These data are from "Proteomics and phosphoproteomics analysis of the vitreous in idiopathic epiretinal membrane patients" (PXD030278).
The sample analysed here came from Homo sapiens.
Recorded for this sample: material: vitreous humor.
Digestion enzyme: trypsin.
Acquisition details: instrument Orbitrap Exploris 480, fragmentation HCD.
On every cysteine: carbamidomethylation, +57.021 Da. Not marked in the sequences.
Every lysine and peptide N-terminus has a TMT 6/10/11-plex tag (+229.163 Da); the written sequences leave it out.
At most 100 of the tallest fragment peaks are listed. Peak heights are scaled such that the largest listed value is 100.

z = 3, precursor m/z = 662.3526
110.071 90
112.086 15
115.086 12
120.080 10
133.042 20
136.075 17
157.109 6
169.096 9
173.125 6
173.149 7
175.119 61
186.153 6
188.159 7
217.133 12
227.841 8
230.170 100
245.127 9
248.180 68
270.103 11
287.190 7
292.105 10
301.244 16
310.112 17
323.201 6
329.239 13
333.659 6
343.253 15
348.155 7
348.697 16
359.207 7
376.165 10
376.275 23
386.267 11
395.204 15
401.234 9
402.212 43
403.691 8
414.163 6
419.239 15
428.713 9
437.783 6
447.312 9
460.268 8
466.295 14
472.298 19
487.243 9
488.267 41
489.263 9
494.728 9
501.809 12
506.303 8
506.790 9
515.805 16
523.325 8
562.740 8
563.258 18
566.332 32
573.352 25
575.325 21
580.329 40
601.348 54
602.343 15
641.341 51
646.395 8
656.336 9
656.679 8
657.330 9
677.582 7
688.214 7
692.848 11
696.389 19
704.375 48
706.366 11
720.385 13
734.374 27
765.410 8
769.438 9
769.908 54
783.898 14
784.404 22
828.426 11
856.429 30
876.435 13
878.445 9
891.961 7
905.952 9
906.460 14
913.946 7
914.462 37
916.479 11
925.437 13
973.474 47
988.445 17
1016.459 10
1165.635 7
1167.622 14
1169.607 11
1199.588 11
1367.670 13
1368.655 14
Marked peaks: 175.119 (y1+ +R) | 419.239 (y3+ +PF) | 575.325 (y5+ +GV) | 704.375 (y6+ +E) | 876.435 (y8+ +GD) | 973.474 (y9+ +P) | 487.243 (y9++) | 692.848 (y13++) | 287.190 (b1+ +G) | 401.234 (b2+ +N) | 488.267 (b3+ +S) | 601.348 (b4+ +I) | 769.438 (b6+ +PA) | 506.790 (b8++ +SR) | 641.341 (b11++ +PGD) | 734.374 (b13++ +EG) | 783.898 (b14++ +V) | 905.952 (b16++ +PF) | 157.109 (y1-H2O+) | 402.212 (y3-NH3+) | 1199.588 (y11-NH3+) | 1367.670 (y13-NH3+) | 784.404 (y15-NH3++) | 460.268 (a3+) | 573.352 (a4+) | 656.336 (parent-H2O+++) | 656.679 (parent-NH3+++) | 112.086 (imm R-NH3) | 120.080 (imm F) | 230.170 (tag ion) | 906.460 (b16++ iso1)
Suggested sequence: GNSIPASRPGDEGVPFR
Certainty: near certain, 99%
Molecular formula: C83[13C]4H138N25[15N]O27
Theoretical neutral mass: 1984.0329 Da
Precursor mass error: +1.5 ppm
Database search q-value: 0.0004
Source protein: Mannosyl-oligosaccharide 1,2-alpha-mannosidase IC (MAN1C1, Q9NR34)
Position in protein: 126-142